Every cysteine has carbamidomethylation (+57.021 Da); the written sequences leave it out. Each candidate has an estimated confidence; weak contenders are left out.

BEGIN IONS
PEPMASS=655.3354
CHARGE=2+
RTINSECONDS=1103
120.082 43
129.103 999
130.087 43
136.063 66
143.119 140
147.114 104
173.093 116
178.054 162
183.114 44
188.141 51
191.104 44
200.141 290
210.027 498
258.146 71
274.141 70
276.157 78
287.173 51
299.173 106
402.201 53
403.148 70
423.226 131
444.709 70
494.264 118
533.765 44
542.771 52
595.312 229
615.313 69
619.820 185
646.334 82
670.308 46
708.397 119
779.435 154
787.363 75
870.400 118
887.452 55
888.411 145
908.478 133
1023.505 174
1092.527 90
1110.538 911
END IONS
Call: AKSDEAITAFEK
Probability: 99%
Mods: none
Elemental formula: C57H92N14O21
Monoisotopic mass: 1308.6561 Da
Error: +0.1 ppm
From protein: Similar to Tpr region of human peroxisomal targeting signal-1 receptor Pex5 (KsCSTR_11710, Q1PYD6)
Measured neutral mass: 1308.656 Da
Order not shown by the fragments: none
Ions assigned: 120.082 [imm(F)] | 129.103 [y1-H2O] | 130.087 [y1-NH3] | 147.114 [y1] | 173.093 [TA internal] | 183.114 [b2-NH3] | 200.141 [b2] | 258.146 [y2-H2O] | 276.157 [y2] | 287.173 [b3] | 402.201 [b4] | 403.148 [SDEA internal] | 423.226 [y3] | 494.264 [y4] | 595.312 [y5] | 619.820 [y11++] | 646.334 [parent-H2O++] | 708.397 [y6] | 779.435 [y7] | 887.452 [b9] | 908.478 [y8] | 1023.505 [y9] | 1092.527 [y10-H2O] | 1110.538 [y10]

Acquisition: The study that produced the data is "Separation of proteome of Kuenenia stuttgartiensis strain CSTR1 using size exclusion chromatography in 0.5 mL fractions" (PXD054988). Organism(s): Candidatus Kuenenia stuttgartensis. Recorded for this sample: run type: fraction series; strain: CSTR1; material: cell extract; extract: size exclusion fraction F3 (0.5 mL); fraction: F3. Cleaved with trypsin. Fragmentation by HCD; spectra measured on Orbitrap Fusion.